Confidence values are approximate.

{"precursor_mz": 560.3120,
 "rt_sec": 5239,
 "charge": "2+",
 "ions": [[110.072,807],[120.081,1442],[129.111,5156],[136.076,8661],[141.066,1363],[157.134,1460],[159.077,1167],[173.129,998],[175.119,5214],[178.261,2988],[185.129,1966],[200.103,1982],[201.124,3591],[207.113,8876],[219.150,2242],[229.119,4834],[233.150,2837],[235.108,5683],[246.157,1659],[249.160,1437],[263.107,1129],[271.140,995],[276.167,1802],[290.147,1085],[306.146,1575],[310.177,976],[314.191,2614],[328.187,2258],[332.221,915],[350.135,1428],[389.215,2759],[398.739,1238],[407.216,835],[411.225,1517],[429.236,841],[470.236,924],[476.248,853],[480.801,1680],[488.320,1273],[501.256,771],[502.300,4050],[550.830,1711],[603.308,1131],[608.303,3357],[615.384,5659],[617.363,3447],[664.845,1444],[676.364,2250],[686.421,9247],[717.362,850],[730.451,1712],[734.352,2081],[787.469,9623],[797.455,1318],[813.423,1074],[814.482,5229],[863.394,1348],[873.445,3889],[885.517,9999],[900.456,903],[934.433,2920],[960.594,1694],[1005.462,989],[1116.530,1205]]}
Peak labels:
136.076 → imm(Y)
157.134 → internal-AL-CO
175.119 → y1
185.129 → internal-AL
200.103 → internal-AQ
207.113 → a2
235.108 → b2
271.140 → internal-AQA
290.147 → y2
306.146 → b3
328.187 → internal-IVD
389.215 → y3
398.739 → y7-H2O++
502.300 → y4
615.384 → y5
686.421 → y6
797.455 → y7-NH3
814.482 → y7
885.517 → y8
Assignment: AYAQALIVDR
Conf.: 99%
Mods: none
Molecular formula: C50H82N14O15
Intensity explained: 47%
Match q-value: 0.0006
Protein: Sugar isomerase protein (RHE_PE00292, Q2K0T3)
Species: Rhizobium etli
Measured neutral mass: 1118.609 Da
Order taken from the database: A1-Y2

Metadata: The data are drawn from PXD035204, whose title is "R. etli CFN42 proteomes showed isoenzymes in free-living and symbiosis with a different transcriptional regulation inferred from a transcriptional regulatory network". The sample was sourced from Rhizobium etli CFN 42. Enzyme: trypsin. Fragmentation was carried out by HCD, with LTQ as the instrument.